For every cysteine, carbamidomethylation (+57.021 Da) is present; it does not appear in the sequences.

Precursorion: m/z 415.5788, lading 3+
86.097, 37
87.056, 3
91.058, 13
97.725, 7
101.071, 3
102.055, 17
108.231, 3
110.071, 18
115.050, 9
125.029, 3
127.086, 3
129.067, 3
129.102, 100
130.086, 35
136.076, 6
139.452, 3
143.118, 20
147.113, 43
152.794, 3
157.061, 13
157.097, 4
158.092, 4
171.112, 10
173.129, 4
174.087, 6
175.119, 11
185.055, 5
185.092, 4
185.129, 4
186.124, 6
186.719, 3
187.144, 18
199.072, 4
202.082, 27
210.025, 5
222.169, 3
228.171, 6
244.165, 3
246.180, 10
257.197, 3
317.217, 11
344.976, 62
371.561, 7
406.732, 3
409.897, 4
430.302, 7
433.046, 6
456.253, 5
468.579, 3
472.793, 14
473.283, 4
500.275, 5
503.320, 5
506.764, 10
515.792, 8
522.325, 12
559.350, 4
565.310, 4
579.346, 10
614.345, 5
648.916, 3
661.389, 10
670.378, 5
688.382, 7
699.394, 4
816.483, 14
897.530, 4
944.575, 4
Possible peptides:
1. SNVKKEELAVK, probability 99%
Mods: none
Chemical formula: C54H97N15O18
Calculated mass: 1243.7136 Da
Error: +0.8 ppm
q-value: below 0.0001
Precursor neutral mass: 1243.715 Da
Residues whose order the peaks leave open: none
Interpreted peaks: 147.113 y1; 246.180 y2; 317.217 y3; 430.302 y4; 559.350 y5; 688.382 y6; 816.483 y7; 944.575 y8; 472.793 y8 2+; 522.325 y9 2+; 579.346 y10 2+; 202.082 b2; 500.275 b9 2+; 129.102 y1-H2O; 130.086 y1-NH3; 228.171 y2-H2O; 670.378 y6-H2O; 185.055 b2-NH3; 174.087 a2; 409.897 p-NH3 3+; 86.097 Imm-L/I; 87.056 Imm-N; 102.055 Imm-E

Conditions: Organism of origin: Arabidopsis thaliana. The proteins underwent trypsin digestion.